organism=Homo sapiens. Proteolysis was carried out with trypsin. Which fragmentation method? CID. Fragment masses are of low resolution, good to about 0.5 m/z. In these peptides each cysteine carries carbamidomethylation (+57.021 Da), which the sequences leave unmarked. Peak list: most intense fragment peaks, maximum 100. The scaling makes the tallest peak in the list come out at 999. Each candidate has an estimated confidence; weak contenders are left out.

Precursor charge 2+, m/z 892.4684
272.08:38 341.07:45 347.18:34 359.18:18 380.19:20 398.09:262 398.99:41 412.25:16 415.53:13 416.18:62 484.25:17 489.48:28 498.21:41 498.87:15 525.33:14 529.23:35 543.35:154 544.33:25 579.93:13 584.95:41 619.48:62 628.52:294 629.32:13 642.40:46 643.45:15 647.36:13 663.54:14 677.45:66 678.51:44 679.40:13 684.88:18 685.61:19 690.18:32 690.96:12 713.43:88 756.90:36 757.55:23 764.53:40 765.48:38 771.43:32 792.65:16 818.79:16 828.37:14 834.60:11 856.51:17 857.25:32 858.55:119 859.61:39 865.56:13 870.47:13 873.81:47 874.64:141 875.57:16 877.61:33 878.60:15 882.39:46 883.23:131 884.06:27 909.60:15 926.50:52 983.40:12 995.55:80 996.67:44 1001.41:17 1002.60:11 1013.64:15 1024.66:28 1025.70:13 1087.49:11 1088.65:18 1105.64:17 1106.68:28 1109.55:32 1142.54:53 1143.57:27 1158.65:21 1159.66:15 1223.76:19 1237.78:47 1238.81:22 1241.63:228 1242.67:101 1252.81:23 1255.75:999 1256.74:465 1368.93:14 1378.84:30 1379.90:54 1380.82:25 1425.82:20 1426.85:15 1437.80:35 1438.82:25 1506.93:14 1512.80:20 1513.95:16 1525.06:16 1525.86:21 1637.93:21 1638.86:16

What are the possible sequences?
[Formyl]-TAASGIPYHSEVPVSLK
Estimated confidence: good

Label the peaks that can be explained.
1255.75 is y11; 1256.74 is y11 iso1; 628.52 is y11^2; 398.09 is b5-H2O; 1241.63 is b12; 543.35 is y5; 883.23 is precursor-H2O^2; 858.55 is y8; 1242.67 is b12 iso1; 713.43 is y13^2; 995.55 is y9; 416.18 is b5; 1142.54 is b11; 926.50 is b9; 1237.78 is y11-H2O; 642.40 is y6; 341.07 is b4-H2O; 996.67 is y9 iso1; 398.99 is b5-H2O iso1; 859.61 is y8 iso1; 272.08 is b3; 756.90 is y14^2; 529.23 is b6; 1437.80 is b14; 347.18 is y3; 1143.57 is b11 iso1; 544.33 is y5 iso1; 1438.82 is b14 iso1; 1238.81 is y11-H2O iso1; 1158.65 is y10; 1512.80 is y14; 1513.95 is y14 iso1; 643.45 is y6 iso1; 1159.66 is y10 iso1